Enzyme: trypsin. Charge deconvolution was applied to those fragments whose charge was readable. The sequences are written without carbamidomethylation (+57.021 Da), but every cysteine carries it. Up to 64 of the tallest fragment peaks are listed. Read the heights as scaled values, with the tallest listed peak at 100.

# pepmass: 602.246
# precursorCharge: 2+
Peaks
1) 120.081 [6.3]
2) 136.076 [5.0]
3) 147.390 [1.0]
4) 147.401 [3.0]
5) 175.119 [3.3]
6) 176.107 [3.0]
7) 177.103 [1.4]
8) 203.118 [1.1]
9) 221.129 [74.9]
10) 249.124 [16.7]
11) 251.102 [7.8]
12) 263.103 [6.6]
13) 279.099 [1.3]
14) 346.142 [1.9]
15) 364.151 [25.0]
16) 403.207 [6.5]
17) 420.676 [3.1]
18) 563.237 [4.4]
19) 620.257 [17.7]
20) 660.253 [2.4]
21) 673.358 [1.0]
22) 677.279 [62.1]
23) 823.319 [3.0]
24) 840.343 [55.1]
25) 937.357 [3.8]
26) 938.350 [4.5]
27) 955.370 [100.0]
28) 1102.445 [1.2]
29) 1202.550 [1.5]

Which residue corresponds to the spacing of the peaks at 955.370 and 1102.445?
Gap 147.075: phenylalanine (F), residue mass 147.068.

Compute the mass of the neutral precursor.
1202.477 Da, obtained as 2 × (m/z − 1.00728).

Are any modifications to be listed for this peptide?
No, nothing to report.

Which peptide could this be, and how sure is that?
TFDYGGCGGNR (confidence 0.99)

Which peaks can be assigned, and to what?
y(1) at 175.119; y(4) at 403.207; y(5) at 563.237; y(6) at 620.257; y(7) at 677.279; y(8) at 840.343; y(8)(2+) at 420.676; y(9) at 955.370; y(10) at 1102.445; b(2) at 249.124; b(3) at 364.151; y(7)-NH3 at 660.253; y(8)-NH3 at 823.319; y(9)-H2O at 937.357; y(9)-NH3 at 938.350; b(3)-H2O at 346.142; a(2) at 221.129; int(DY-CO) at 251.102; int(FD) at 263.103; int(DY) at 279.099; immonium F at 120.081; immonium Y at 136.076

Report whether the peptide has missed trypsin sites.
It has none.

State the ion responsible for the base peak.
At m/z 955.370: y(9), corresponding to the last 9 residues (DYGGCGGNR), charge 1+.